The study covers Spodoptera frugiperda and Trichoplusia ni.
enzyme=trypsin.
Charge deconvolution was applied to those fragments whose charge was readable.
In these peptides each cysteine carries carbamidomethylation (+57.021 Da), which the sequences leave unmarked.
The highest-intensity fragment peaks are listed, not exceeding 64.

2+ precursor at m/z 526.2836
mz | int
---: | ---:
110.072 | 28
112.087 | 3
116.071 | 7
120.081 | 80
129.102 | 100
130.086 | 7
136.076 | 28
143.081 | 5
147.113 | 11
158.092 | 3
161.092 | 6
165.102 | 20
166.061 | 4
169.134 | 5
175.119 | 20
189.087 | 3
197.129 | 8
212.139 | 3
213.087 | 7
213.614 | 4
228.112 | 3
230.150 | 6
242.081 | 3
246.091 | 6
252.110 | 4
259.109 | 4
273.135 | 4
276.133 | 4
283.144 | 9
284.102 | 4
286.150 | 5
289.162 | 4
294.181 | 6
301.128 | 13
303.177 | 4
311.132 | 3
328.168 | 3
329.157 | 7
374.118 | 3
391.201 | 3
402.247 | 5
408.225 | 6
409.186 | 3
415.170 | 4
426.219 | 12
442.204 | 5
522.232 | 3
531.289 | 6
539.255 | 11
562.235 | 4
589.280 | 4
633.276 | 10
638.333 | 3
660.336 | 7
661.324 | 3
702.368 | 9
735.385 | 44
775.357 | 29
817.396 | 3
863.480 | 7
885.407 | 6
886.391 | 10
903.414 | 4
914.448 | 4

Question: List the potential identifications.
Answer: STKPVMNFK, 0.99

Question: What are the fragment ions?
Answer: 147.113 = y1 | 294.181 = y2 | 408.225 = y3 | 638.333 = y5 | 735.385 = y6 | 863.480 = y7 | 189.087 = b2 | 129.102 = y1-H2O | 130.086 = y1-NH3 | 391.201 = y3-NH3 | 522.232 = y4-NH3 | 161.092 = a2 | 328.168 = internal PVM | 589.280 = internal PVMNF | 120.081 = imm. F

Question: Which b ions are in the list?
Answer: b2.